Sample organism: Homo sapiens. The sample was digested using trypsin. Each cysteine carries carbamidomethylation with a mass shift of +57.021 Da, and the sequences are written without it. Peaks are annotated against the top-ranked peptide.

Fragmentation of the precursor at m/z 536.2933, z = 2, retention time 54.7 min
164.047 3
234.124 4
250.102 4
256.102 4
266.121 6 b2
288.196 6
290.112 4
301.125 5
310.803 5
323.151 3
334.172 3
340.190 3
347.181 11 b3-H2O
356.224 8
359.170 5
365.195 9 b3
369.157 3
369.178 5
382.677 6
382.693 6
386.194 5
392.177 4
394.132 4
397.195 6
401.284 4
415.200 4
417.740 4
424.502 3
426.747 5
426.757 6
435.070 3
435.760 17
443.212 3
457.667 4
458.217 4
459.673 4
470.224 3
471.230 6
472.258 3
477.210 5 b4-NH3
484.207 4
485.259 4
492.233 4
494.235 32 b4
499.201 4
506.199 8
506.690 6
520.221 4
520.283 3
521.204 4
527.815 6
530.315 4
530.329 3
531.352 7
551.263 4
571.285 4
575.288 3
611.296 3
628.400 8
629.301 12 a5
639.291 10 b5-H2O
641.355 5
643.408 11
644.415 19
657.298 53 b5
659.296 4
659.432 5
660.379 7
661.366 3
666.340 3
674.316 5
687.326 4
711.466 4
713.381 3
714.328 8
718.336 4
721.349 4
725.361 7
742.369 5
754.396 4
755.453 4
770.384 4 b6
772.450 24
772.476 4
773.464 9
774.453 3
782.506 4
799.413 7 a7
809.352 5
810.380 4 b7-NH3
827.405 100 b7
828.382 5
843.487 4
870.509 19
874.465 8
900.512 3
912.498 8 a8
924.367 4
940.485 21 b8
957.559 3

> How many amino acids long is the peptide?
It contains 9 residues.

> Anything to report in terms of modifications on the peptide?
None.

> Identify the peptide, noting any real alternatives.
HQVEYLGLL
Match confidence: 99%

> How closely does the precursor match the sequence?
Against the calculated m/z of 536.2953, the error is -3.7 ppm.

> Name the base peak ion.
Peak at m/z 827.405, assigned b7: the first 7 residues (HQVEYLG), charge 1+.